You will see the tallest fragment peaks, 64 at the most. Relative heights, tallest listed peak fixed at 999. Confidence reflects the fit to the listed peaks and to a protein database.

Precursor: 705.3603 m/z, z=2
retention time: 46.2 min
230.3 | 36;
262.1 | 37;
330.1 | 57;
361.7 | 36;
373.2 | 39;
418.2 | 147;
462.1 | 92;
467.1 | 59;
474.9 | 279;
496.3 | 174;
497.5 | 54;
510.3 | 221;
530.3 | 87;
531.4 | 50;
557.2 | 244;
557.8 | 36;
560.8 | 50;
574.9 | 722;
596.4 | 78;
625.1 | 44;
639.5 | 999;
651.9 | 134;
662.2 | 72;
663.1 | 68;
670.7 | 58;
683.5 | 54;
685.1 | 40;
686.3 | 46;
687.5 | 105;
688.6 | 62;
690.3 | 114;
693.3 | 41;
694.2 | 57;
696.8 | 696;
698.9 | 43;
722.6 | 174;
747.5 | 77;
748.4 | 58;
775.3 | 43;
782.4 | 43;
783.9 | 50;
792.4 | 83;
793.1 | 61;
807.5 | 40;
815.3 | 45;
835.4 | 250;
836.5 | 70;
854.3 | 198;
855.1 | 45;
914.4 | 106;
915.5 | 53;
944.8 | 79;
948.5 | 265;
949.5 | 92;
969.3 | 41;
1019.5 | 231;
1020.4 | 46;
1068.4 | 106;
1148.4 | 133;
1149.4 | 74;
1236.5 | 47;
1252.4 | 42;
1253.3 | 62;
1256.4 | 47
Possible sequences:
- [TMT6plex]-EHPEILAEEN (confident, 99%)
Modified residues: a TMT 6/10/11-plex tag on the N-terminus
Mass error: +1.7 ppm
Cleavages seen: 6 of 9
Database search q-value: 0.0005
Protein match: Probable tRNA(His) guanylyltransferase (Thg1l, Q9CY52)
Residues: 289-298
Protein's organism: Mus musculus
Measured neutral mass: 1408.706 Da
Explained peaks:
m/z 262.1: y2
m/z 373.2: y3-H2O
m/z 418.2: b5++
m/z 462.1: y4
m/z 474.9: b6++
m/z 496.3: b2
m/z 497.5: b2 isotope
m/z 510.3: b7++
m/z 557.2: y5-H2O
m/z 574.9: b8++
m/z 639.5: b9++
m/z 696.8: prec-H2O++
m/z 835.4: b5
m/z 836.5: b5 isotope
m/z 914.4: y8
m/z 915.5: y8 isotope
m/z 948.5: b6
m/z 949.5: b6 isotope
m/z 1019.5: b7
m/z 1020.4: b7 isotope

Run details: Organisms in this study: Homo sapiens and Mus musculus. Urea lysis, reduction/alkylation, methanol-chloroform precipitation, LysC/trypsin digestion, TMT10-plex labelling, basic-pH reversed-phase fractionation (12 fractions), nanoLC C18 with SPS-MS3 on an Orbitrap Fusion. The proteins had been digested by trypsin. Note that fragmentation was by CID. Fragment masses are of low resolution, good to about 0.5 m/z.